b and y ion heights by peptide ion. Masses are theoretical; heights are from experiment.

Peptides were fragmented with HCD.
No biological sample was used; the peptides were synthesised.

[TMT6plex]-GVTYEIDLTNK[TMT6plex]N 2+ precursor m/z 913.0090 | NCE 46
287.192 100 b1
386.260 65 b2
487.308 70 b3
490.319 13 y2
604.362 14 y3
650.371 43 b4
705.409 9 y4
779.414 78 b5
818.493 9 y5
892.498 12 b6
1007.525 65 b7

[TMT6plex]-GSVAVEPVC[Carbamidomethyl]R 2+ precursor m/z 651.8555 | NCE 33
175.119 31 y1
287.192 10 b1
335.150 5 y2
374.224 15 b2
473.292 19 b3
531.271 79 y4
544.329 33 b4
643.398 39 b5
660.313 9 y5
759.382 10 y6
772.440 100 b6
830.419 21 y7
869.493 5 b7
929.487 9 y8
968.561 17 b8
1016.519 10 y9

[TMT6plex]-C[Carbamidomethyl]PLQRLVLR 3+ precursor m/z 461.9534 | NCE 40
175.119 57 y1
288.203 10 y2
328.732 2 y5^2+
387.271 14 y3
390.201 100 b1
392.761 2 y6^2+
442.752 31 b5^2+
449.303 1 y7^2+
487.254 6 b2
497.830 21 y8^2+
499.294 12 b6^2+
500.355 23 y4
548.829 13 b7^2+
600.338 21 b3
605.371 5 b8^2+
728.396 7 b4
994.652 2 y8

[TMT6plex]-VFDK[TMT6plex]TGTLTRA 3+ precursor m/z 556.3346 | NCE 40
246.156 9 y2
329.239 67 b1
347.204 6 y3
460.288 7 y4
474.800 20 b4^2+
476.307 14 b2
525.323 15 b5^2+
538.835 100 y8^2+
553.834 43 b6^2+
561.336 8 y5
591.334 84 b3
596.348 18 y9^2+
604.358 83 b7^2+
618.357 19 y6
660.900 39 b8^2+
669.883 60 y10^2+
711.424 34 b9^2+
719.405 69 y7
1338.758 7 y10

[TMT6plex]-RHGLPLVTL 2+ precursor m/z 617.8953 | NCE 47
132.102 11 y1
233.150 18 y2
347.222 35 b4^2+
386.271 19 b1
395.748 100 b5^2+
452.290 27 b6^2+
501.824 2 b7^2+
523.330 3 b2
552.348 1 b8^2+
580.352 10 b3
693.436 23 b4
790.489 4 b5
903.573 8 b6

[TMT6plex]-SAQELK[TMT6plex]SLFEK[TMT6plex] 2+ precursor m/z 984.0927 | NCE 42
317.202 54 b1
376.276 74 y1
388.239 46 b2
505.318 26 y2
516.298 65 b3
601.861 8 b7^2+
605.384 3 y6^2+
645.341 100 b4
652.387 32 y3
658.403 7 b8^2+
731.937 3 b9^2+
758.425 41 b5
765.471 18 y4
852.503 29 y5
1115.682 24 b6
1202.714 17 b7
1209.761 7 y6
1315.799 6 b8
1322.845 4 y7

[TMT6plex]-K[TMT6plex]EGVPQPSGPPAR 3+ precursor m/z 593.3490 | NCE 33
175.119 13 y1
294.218 4 b1^2+
341.188 13 y7^2+
343.209 1 y3
358.739 16 b2^2+
387.250 27 b3^2+
436.784 100 b4^2+
440.262 6 y4
453.743 17 y9^2+
485.310 10 b5^2+
497.283 8 y5
549.340 76 b6^2+
584.315 11 y6
587.428 1 b1
597.866 2 b7^2+
641.382 6 b8^2+
669.893 15 b9^2+
681.368 81 y7
716.471 2 b2
718.419 2 b10^2+
773.492 7 b3
802.464 5 b12^2+
809.426 5 y8
872.561 23 b4
906.479 40 y9
1062.569 3 y11
1097.672 4 b6
1191.612 1 y12

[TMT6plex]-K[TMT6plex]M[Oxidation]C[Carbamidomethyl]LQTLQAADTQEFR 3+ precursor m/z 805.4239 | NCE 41
175.119 48 y1
226.119 2 y3^2+
294.218 11 b1^2+
322.187 62 y2
367.735 2 b2^2+
447.751 7 b3^2+
451.230 7 y3
504.293 8 b4^2+
568.322 18 b5^2+
579.289 9 y4
587.428 13 b1
618.846 13 b6^2+
675.388 6 b7^2+
680.336 100 y5
739.417 4 b8^2+
774.936 1 b9^2+
795.363 15 y6
866.400 20 y7
937.437 34 y8
1065.496 19 y9
1178.580 13 y10
1279.628 12 y11
1407.686 4 y12
1520.770 4 y13
1680.801 1 y14

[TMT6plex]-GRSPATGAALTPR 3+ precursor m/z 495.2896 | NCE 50
175.119 100 y1
222.150 76 b2^2+
265.666 6 b3^2+
272.172 68 y2
287.192 30 b1
314.192 2 b4^2+
349.711 6 b5^2+
373.219 18 y3
400.235 10 b6^2+
428.746 72 b7^2+
429.246 36 y9^2+
443.293 14 b2
464.264 80 b8^2+
486.303 58 y4
499.783 24 b9^2+
530.325 2 b3
557.341 22 y5
627.378 4 b4
628.378 12 y6
655.375 2 b12^2+
685.399 26 y7
786.447 16 y8
799.462 4 b6
856.484 20 b7
857.484 18 y9
927.521 28 b8
954.537 14 y10
998.558 10 b9
1041.569 2 y11

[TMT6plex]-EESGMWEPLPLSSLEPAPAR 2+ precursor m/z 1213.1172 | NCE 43
175.119 27 y1
343.209 19 y3
359.213 48 b1
488.255 42 b2
511.299 100 y5
575.287 31 b3
632.309 71 b4
640.341 6 y6
763.349 74 b5
840.457 7 y8
927.489 8 y9
949.429 27 b6
1040.573 3 y10
1078.471 43 b7
1137.626 25 y11
1175.524 8 b8
1250.710 4 y12
1288.608 11 b9
1347.763 41 y13
1476.806 5 y14

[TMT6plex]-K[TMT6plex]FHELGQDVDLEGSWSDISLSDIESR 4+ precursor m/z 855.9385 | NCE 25
175.119 3 y1
262.151 15 y2
391.194 17 y3
471.935 2 b8^3+
504.278 12 y4
504.957 1 b9^3+
510.272 2 y9^2+
543.300 16 b10^3+
557.345 3 b5^2+
580.994 8 b11^3+
619.305 28 y5
624.009 18 b12^3+
643.016 16 b13^3+
649.885 3 b7^2+
672.026 9 b14^3+
704.341 6 y12^2+
706.337 69 y6
734.053 3 b15^3+
756.932 14 b9^2+
763.063 9 b16^3+
801.406 50 b17^3+
814.446 38 b10^2+
819.421 43 y7
839.100 10 b18^3+
868.111 17 b19^3+
870.988 25 b11^2+
906.453 100 y8
934.817 2 b21^3+
935.509 49 b12^2+
964.020 23 b13^2+
973.159 2 b22^3+
1007.536 40 b14^2+
1019.537 19 y9
1100.576 8 b15^2+
1134.564 30 y10
1144.092 2 b16^2+
1201.605 25 b17^2+
1221.596 48 y11
1258.147 3 b18^2+
1301.663 2 b19^2+
1407.675 8 y12
1551.729 3 y14

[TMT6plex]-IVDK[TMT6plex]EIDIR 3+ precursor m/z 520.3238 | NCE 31
175.119 3 y1
288.203 57 y2
343.254 1 b1
501.811 3 y6^2+
522.329 3 b5^2+
557.350 3 b3
578.871 2 b6^2+
636.384 100 b7^2+
692.926 2 b8^2+
1117.641 1 y7

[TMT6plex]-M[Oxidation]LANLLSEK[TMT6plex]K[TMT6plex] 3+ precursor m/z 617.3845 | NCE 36
367.270 65 y2^2+
376.276 74 y1
377.206 37 b1
431.792 27 y3^2+
475.308 56 y4^2+
490.290 17 b2
531.850 42 y5^2+
561.327 14 b3
588.392 27 y6^2+
645.413 49 y7^2+
675.370 34 b4
680.932 100 y8^2+
733.534 23 y2
737.474 89 y9^2+
788.454 20 b5
862.576 14 y3
901.538 6 b6
949.608 81 y4
1062.692 31 y5
1175.776 8 y6
1289.819 11 y7
1360.856 5 y8